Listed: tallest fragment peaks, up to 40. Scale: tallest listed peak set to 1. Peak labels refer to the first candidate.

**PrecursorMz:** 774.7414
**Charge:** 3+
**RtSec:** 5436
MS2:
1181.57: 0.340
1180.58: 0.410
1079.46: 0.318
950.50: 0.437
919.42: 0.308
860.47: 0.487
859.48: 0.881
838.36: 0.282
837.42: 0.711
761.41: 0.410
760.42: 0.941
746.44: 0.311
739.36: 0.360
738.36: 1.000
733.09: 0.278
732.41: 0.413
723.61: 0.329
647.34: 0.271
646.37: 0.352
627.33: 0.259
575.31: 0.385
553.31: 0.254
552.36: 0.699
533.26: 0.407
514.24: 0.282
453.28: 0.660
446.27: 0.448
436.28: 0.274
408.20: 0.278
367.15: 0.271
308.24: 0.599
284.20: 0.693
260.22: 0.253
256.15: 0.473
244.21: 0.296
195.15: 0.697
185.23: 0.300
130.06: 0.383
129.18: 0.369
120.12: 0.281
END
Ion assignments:
y1-H2O 129.18
b2 or y3²⁺ 195.15
y2 260.22
b3 308.24
y4 446.27
b6 533.26
y5 575.31
b7 646.37
y12²⁺ 732.41
y6 738.36
y6+i 739.36
b8 760.42
b8+i 761.41
y7 837.42
y7+i 838.36
b9 859.48
b9+i 860.47
y8 950.50
y9 1079.46
y10 1180.58
y10+i 1181.57
Peptide candidates:
* GHIPGALNVPWTELVYEGELK (confidence 0.99)
Modified residues: none
Precursor mass error: -1.4 ppm
Intensity explained: 60%
Cleavages seen: 13 of 20
Residues whose order the peaks leave open: G1-I3, P4-A6, P10-W11, G18-E19, L20-K21

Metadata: Sample details: organism: Salmonella enterica serovar Typhimurium; material: cells; medium: M9CA medium with glucose. The sample was digested using trypsin. The spectra were recorded on Orbitrap Fusion Lumos. Expect fragment mass errors of up to 0.5 m/z.